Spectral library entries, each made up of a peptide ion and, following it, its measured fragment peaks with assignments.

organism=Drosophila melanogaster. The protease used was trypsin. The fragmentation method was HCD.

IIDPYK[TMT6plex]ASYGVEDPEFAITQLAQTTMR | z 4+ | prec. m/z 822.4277
1233.6659 (7) "y11"
1162.6283 (13) "y10"
1110.5132 (6)
1049.5437 (48) "y9"
1030.6184 (8) "b7"
959.5798 (11) "b6"
953.9883 (27) "b15^2"
948.4954 (26) "y8"
931.4701 (9) "y8-17"
848.5107 (25)
840.9402 (62) "b13^2"
831.9348 (7) "b13-18^2"
831.4844 (39)
820.4365 (36) "y7"
803.4887 (10)
794.4547 (9)
783.4266 (10) "b12^2"
735.4158 (11)
718.9037 (9) "b11^2"
707.3521 (52) "y6"
704.9080 (9)
668.4197 (6)
636.3152 (19) "y5"
619.2883 (6) "y5-17"
571.3673 (84)
508.2564 (15) "y4"
456.3400 (11)
407.2097 (8) "y3"
374.1722 (12) "PEF internal"
343.2549 (11)
306.1601 (7) "y2"
230.1703 (12) "cleaved tag"
230.1140 (20) "TQ internal"
227.1031 (29) "PE internal"
199.1080 (12) "PE-28 internal"
175.1194 (22) "y1"
157.1339 (6)
136.0760 (13) "Imm-Y"
120.0811 (100) "Imm-F"
119.0818 (7)
Probability correct: 99%